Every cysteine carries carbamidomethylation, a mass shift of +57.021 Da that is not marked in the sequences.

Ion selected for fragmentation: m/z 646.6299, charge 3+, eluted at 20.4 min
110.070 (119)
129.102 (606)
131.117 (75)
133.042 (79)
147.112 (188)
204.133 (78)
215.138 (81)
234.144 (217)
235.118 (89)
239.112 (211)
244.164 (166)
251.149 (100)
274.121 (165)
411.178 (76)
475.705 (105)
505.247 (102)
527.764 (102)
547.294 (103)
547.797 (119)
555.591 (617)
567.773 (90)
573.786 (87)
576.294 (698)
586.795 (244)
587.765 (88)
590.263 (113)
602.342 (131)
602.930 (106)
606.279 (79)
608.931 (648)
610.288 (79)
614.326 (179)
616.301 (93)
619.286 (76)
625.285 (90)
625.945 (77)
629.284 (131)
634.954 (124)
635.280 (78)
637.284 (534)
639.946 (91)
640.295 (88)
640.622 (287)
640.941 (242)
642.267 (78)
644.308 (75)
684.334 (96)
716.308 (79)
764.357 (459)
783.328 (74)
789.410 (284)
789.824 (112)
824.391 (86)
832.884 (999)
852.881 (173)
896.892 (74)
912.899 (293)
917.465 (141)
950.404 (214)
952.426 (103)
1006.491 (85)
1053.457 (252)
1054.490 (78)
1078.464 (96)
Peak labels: 832.884 y13++ | 608.931 y14+++ | 555.591 y13+++ | 129.102 y1-H2O | 764.357 y6 | 912.899 y14++ | 640.622 precursor-H2O+++ | 234.144 y2 | 147.112 y1 | 852.881 b13++ | 274.121 b2 | 110.070 imm. H | 684.334 y11++ | 587.765 b9++ | 133.042 imm. C(cam) | 411.178 b3 | 644.308 b10++
Candidate peptides:
#1 ICHCSNRVFLCQESK | 99%
Mods: only the fixed ones
Molecular formula: C79H128N26O25S3
Theoretical neutral mass: 1936.8706 Da
Precursor error: -1.4 ppm
Explained intensity: 44%
Precursor neutral mass: 1936.868 Da

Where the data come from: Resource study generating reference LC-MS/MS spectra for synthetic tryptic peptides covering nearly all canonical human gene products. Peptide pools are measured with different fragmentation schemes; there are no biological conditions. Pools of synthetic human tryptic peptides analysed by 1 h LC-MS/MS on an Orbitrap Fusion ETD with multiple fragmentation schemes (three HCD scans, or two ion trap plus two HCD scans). The sample: run type: standard. Note that fragmentation was by HCD. Source: synthetic peptides.